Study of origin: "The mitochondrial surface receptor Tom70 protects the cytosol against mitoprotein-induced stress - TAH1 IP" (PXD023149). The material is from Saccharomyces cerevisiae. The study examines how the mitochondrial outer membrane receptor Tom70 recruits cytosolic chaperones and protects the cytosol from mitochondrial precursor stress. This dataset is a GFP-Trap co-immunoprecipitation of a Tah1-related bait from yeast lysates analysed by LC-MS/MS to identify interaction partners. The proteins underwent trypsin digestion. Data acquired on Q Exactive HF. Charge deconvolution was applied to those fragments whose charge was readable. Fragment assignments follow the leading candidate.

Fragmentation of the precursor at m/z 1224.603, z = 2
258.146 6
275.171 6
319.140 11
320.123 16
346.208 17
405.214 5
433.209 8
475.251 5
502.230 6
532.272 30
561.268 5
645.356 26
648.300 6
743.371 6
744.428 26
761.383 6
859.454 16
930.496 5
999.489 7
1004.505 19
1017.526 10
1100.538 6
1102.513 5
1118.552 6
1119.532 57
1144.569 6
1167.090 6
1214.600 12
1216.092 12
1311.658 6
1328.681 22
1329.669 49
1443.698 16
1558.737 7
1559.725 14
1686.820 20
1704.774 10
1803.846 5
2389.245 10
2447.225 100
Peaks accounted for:
y(2) 275.171
y(3) 346.208
y(4) 475.251
y(5) 532.272
y(6) 645.356
y(7) 744.428
y(8) 859.454
y(9) 930.496
y(10) 1017.526
y(13) 1329.669
y(15) 1559.725
y(22)++ 1167.090
b(3) 320.123
b(4) 433.209
b(5) 561.268
b(6) 648.300
b(7) 761.383
b(9) 1004.505
b(10) 1119.532
b(16) 1704.774
b(17) 1803.846
y(2)-NH3 258.146
y(12)-H2O 1214.600
y(13)-H2O 1311.658
y(19)-H2O++ 999.489
b(7)-H2O 743.371
b(10)-NH3 1102.513
a(4) 405.214
prec-NH3++ 1216.092
ID: N(+0.98)GFIQSLKDDPSQSAN(+0.98)VLGEAQK (prob. 0.99)
Formula: C104H166N28O40 | Protein match: Immunoglobulin G-binding protein A (spa, P38507) | Protein positions: 62-84 | Organism: Staphylococcus aureus | Residues the ladder does not order: G2-F3, P11-Q13, Q22-K23